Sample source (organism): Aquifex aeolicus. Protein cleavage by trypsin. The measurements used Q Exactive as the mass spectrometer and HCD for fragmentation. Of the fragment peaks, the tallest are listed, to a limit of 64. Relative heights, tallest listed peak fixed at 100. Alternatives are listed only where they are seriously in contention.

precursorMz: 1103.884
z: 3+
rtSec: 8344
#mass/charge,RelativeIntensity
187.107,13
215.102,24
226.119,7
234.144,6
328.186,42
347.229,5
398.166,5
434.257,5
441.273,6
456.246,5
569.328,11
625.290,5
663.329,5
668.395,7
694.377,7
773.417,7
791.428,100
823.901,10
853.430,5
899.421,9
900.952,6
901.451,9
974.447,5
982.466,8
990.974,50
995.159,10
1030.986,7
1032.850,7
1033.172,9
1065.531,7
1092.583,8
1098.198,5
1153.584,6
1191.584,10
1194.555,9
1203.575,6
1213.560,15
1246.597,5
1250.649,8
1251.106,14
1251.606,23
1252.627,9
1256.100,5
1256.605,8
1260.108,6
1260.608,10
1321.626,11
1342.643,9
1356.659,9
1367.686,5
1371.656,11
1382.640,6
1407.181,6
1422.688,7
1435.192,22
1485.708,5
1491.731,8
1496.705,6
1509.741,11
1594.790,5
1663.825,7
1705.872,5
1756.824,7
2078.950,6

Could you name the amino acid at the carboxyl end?
Lysine (K)

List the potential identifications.
DVLIGAVMEHIEEAGVHSGDSATSIPPYSLSK, probability 0.99

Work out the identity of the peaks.
a2 187.107
b2 215.102
y2 234.144
b3 328.186
y3 347.229
y4 434.257
b4 441.273
b6 569.328
b7 668.395
y6 694.377
y7-H2O 773.417
y7 791.428
y16²⁺ 823.901
b17²⁺ 900.952
b17²⁺ iso1 901.451
b10 1065.531
y10 1092.583
prec-NH3³⁺ 1098.198
y23²⁺ 1191.584
b24-H2O²⁺ 1194.555
b24²⁺ 1203.575
y12 1250.649
b25-H2O²⁺ 1251.106
b25-H2O²⁺ iso1 1251.606
y24²⁺ 1256.100
y24²⁺ iso1 1256.605
b25²⁺ 1260.108
b25²⁺ iso1 1260.608
y25²⁺ 1321.626
y14 1422.688
y28²⁺ 1435.192
y29²⁺ 1491.731
y15 1509.741
b16 1663.825

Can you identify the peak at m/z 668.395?
The signal at m/z 668.395 corresponds to b7, namely the first 7 residues (DVLIGAV), charge 1+.

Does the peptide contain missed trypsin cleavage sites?
No missed cleavages.

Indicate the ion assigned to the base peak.
m/z 791.428 is due to y7, that is, the last 7 residues (PPYSLSK), charge 1+.